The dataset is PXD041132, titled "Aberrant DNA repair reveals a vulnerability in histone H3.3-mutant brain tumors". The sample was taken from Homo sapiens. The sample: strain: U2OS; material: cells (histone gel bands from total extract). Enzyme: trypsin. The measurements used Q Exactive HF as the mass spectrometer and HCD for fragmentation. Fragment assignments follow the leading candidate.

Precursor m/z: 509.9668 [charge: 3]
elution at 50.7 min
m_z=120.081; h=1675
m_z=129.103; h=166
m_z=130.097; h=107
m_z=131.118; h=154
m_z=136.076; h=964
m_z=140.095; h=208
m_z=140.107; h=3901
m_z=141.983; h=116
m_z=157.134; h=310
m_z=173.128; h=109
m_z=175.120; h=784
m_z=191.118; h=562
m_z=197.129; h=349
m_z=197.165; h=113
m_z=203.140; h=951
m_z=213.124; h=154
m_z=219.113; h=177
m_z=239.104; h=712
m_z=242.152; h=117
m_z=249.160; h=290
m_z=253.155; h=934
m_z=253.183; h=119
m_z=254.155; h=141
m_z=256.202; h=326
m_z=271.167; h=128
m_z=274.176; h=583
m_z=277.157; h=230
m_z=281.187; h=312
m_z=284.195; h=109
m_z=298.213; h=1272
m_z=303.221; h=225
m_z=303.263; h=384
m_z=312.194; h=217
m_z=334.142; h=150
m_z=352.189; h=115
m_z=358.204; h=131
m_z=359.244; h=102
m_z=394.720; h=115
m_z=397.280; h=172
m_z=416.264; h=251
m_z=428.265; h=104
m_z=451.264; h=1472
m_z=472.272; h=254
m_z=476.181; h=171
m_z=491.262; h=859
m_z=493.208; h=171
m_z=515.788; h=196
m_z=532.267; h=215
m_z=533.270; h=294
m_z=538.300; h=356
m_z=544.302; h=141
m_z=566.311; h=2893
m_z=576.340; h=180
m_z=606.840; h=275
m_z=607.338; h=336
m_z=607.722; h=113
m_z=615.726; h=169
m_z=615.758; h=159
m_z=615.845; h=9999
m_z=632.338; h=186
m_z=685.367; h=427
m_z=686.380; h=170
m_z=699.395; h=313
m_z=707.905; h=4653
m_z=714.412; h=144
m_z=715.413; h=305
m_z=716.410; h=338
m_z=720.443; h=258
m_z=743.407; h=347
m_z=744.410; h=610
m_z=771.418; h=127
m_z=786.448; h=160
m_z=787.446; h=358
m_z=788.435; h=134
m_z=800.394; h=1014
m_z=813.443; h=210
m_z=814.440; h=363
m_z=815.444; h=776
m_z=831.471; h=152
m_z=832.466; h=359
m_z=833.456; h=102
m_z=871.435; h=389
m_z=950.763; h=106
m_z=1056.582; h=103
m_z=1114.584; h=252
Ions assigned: 175.120: y1 +R, 416.264: y3 +LQ, 632.338: y5 +SE, 788.435: y6 +R, 394.720: y6(2+), 451.264: y7(2+) +L, 515.788: y8(2+) +E, 566.311: y9(2+) +T, 615.845: y10(2+) +V, 707.905: y11(2+) +K(+56.03), 472.272: y11(3+), 298.213: b2 +LK(+56.03), 397.280: b3 +V, 771.418: y6-NH3, 1114.584: y9-NH3, 606.840: y10-H2O(2+), 607.338: y10-NH3(2+), 699.395: y11-NH3(2+), 281.187: b2-NH3, 242.152: LQ internal, 256.202: K(+56.03)V-CO internal, 284.195: K(+56.03)V internal
Peptide: LK(+56.03)VTELRSELQR
Posterior probability: 0.90
Chemical formula: C66H118N20O21
Matched intensity: 50%
Backbone bonds with an ion: 9 of 11
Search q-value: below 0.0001
From protein: Heterogeneous nuclear ribonucleoprotein U-like protein 2 (HNRNPUL2, Q1KMD3)
Residues: 6-17
Organism: Homo sapiens
Measured neutral mass: 1526.879 Da
Stretches of unproven order: S8-E9, L10-Q11